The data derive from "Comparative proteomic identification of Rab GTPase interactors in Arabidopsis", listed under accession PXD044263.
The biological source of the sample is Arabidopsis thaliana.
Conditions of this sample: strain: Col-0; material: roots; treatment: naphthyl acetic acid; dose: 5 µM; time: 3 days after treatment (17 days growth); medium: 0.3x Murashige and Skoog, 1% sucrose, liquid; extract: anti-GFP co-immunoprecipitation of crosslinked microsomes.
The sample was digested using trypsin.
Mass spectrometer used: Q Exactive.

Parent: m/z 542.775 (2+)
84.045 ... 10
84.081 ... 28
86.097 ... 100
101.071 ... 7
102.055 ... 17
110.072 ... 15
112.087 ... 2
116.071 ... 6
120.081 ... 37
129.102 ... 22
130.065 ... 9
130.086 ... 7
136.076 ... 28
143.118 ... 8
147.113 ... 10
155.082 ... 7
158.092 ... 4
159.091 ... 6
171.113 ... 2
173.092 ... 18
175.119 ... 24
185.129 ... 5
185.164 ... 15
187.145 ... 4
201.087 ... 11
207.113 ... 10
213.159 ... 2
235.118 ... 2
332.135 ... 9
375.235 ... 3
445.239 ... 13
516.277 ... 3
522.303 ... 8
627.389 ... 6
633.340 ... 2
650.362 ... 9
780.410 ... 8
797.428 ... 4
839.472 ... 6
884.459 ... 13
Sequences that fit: {"AESFQFSLR": 0.99}
Modifications: none
Calculated mass: 1083.5349 Da
Cleavages seen: 6 of 8
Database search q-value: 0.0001
Measured neutral mass: 1083.535 Da
Residues whose order the peaks leave open: A1-E2, S7-L8
Fragment annotation:
Imm-L/I: 86.097
Imm-F: 120.081
y1: 175.119
a2: 173.092
Imm-E: 102.055
y7: 884.459
b2: 201.087
Imm-E-H2O: 84.045
y5: 650.362
y4: 522.303
y6-NH3: 780.410
Imm-Q: 101.071
y6: 797.428
y1-NH3: 158.092
y3: 375.235
y5-NH3: 633.340
Imm-R-NH3: 112.087